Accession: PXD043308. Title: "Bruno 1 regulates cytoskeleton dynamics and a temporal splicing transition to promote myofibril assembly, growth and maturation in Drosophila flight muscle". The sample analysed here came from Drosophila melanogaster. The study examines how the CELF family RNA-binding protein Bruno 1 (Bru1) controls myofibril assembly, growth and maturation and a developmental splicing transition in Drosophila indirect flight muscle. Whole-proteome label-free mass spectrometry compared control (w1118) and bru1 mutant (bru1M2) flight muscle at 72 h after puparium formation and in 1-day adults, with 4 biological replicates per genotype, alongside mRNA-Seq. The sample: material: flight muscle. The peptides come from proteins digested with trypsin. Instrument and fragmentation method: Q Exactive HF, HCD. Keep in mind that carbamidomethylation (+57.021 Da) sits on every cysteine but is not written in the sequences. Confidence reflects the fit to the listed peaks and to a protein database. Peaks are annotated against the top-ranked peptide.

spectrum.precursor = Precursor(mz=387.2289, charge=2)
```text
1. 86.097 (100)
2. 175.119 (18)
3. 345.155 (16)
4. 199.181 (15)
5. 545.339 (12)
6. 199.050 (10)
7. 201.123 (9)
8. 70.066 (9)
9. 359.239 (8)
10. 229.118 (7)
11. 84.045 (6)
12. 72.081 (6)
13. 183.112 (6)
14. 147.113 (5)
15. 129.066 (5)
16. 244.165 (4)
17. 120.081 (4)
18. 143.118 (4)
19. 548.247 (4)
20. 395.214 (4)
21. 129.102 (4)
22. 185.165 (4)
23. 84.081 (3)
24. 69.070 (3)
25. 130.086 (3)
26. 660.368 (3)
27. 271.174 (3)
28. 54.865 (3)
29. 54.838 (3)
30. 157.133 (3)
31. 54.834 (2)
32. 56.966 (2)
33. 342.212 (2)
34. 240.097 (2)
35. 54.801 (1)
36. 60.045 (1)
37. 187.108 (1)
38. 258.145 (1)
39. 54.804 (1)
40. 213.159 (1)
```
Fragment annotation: 175.119 y1 +R | 359.239 y3 +AI | 545.339 y5 +SV | 660.368 y6 +D | 229.118 b2 +LD | 271.174 y2-NH3 | 342.212 y3-NH3 | 201.123 a2 | 187.108 internal SV | 258.145 internal SVA | 60.045 immonium S | 72.081 immonium V | 86.097 immonium L/I
Assignment: LDSVAIR
P(correct): 0.95
Also possible: -
Mods: none | Chemical formula: C33H60N10O11 | Theoretical neutral mass: 772.4443 Da | Mass error: -1.4 ppm | Bond coverage: 4 of 6 | Order not fixed by the main ion series: S3-V4, A5-I6